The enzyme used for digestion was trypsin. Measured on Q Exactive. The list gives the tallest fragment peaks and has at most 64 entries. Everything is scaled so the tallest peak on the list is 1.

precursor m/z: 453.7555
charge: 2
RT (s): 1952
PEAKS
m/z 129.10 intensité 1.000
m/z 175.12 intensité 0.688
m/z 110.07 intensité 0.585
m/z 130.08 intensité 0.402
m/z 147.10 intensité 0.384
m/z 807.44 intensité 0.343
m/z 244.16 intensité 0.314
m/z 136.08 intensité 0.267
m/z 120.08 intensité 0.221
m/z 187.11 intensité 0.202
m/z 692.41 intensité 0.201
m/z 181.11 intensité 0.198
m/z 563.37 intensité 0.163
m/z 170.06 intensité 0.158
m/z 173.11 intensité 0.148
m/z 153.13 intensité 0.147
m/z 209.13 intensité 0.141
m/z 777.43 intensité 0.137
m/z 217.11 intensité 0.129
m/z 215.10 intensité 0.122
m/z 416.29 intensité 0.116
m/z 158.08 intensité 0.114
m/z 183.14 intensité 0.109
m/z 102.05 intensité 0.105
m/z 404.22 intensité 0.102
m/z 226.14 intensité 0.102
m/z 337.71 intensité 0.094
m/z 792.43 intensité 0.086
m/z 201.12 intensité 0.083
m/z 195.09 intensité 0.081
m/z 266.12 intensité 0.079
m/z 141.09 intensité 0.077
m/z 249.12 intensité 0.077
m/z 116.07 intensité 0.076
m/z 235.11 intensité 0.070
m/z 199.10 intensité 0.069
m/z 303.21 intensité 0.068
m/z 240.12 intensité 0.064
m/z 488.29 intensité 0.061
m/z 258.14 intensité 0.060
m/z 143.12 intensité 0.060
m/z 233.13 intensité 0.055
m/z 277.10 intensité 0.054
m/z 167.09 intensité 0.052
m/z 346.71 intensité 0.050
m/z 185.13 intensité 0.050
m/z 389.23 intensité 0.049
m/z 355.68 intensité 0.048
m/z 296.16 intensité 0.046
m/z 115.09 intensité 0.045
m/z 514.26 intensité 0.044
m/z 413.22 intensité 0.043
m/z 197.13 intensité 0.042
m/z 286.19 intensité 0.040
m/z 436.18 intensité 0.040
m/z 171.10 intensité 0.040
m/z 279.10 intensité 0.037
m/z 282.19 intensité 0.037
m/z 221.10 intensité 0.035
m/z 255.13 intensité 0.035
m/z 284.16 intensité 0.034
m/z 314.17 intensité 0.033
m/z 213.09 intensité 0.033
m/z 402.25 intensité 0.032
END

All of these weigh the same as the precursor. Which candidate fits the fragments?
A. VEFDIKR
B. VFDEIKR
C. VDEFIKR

Answer: C (VDEFIKR). Matched b and y ions by option: 5 for A, 5 for B and 10 for C.

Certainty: 0.99
Labelled peaks: 175.12 = y1 | 303.21 = y2 | 416.29 = y3 | 563.37 = y4 | 282.19 = y4 2+ | 692.41 = y5 | 346.71 = y5 2+ | 807.44 = y6 | 404.22 = y6 2+ | 215.10 = b2 | 286.19 = y2-NH3 | 337.71 = y5-H2O 2+ | 187.11 = a2 | 120.08 = imm. F